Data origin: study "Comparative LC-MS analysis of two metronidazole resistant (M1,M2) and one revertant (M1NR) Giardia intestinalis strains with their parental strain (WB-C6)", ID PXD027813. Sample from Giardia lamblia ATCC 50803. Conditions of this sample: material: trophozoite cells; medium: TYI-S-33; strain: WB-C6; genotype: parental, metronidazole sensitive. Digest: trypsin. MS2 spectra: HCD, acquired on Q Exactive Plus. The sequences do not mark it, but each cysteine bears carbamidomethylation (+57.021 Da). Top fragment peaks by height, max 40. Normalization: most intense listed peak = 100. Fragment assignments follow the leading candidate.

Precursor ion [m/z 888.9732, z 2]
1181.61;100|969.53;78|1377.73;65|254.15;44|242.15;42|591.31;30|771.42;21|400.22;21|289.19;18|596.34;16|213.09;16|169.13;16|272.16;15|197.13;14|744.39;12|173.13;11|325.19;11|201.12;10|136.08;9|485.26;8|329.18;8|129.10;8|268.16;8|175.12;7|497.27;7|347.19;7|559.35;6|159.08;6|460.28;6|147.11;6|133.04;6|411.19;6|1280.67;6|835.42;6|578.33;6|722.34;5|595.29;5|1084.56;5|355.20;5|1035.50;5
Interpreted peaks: 129.10 y1-H2O, 147.11 y1, 159.08 b2, 169.13 internal PV-CO, 173.13 internal SI-CO, 197.13 internal PV, 201.12 internal SI, 213.09 internal PD, 242.15 internal IQ, 254.15 b3-H2O, 272.16 b3, 325.19 internal QPV, 329.18 y3-H2O, 347.19 y3, 400.22 b4, 411.19 internal PDPT, 460.28 y4, 497.27 b5, 559.35 y5, 578.33 b6-H2O, 591.31 y11 2+, 596.34 b6, 744.39 y14-H2O 2+, 771.42 y7, 969.53 y9, 1084.56 y10, 1181.61 y11, 1280.67 y12, 1377.73 y13
Potential peptides:
1. ASIQPVPDPTPDVIAEK 0.99
Mods: none
Molecular formula: C79H129N19O27
Mass error: +0.7 ppm
Share of listed intensity explained: 88%
Bonds covered: 12 of 16
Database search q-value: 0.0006
Protein: Kinase, NEK (GL50803_0011390, A8BH18)
Residues: 443-459
Neutral mass: 1775.932 Da
Residues the ladder does not order: A1-S2, P9-T10, P11-D12, A15-E16